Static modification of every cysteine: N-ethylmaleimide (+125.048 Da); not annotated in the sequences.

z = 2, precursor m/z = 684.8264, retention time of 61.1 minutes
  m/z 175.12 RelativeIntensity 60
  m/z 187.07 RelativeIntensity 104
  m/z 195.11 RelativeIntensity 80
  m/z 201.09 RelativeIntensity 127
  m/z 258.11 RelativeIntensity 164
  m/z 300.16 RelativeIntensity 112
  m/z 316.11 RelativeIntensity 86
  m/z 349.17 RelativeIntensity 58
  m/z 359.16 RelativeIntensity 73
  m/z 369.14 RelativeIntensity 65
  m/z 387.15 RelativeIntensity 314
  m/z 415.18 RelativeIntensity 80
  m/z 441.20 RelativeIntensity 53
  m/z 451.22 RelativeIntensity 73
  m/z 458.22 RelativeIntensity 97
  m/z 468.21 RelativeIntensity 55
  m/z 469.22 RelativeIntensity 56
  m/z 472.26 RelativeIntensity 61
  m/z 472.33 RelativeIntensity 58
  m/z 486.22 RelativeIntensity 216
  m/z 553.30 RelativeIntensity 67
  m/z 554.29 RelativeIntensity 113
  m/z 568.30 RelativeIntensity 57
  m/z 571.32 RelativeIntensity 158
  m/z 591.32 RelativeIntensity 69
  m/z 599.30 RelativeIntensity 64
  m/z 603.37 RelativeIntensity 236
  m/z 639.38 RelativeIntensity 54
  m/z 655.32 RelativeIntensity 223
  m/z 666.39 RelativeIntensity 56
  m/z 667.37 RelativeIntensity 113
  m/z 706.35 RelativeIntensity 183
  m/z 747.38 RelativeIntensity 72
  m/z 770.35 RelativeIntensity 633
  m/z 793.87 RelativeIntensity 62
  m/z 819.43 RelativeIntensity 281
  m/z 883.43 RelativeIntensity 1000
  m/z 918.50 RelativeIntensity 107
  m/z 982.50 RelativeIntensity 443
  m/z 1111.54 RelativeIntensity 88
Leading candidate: ADAEVLDSVM[Oxidation]FR 99%
Modified residues: oxidation on M10
Chemical formula: C58H93N15O21S
Theoretical neutral mass: 1367.6391 Da
Explained intensity: 77%
Bonds covered: 8 of 11
Measured neutral mass: 1367.638 Da
Residues the ladder does not order: A1-D2, S8-V9, M10-F11
Fragment annotation:
175.12 y1
187.07 b2
201.09 internal AE
258.11 b3
300.16 internal AEV
316.11 internal DAE
359.16 a4
369.14 b4-H2O
387.15 b4
415.18 internal DAEV
458.22 a5
468.21 b5-H2O
469.22 y3
486.22 b5
591.32 y5-CH4SO
599.30 b6
655.32 y5
706.35 y6-CH4SO
770.35 y6
819.43 y7-CH4SO
883.43 y7
918.50 y8-CH4SO
982.50 y8
1111.54 y9

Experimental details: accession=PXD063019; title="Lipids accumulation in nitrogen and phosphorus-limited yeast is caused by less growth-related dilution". The study's record names Yarrowia lipolytica and Rhodotorula toruloides. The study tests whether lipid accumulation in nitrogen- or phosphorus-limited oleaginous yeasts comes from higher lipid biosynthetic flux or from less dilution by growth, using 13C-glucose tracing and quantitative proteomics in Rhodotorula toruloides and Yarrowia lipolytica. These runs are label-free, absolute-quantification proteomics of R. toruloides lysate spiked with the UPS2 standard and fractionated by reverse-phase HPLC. Experimental condition: strain: IFO0880; material: cells; method: label-free data-dependent acquisition, Orbitrap Fusion Lumos. Proteolysis: trypsin. The peptide ions were fragmented by HCD.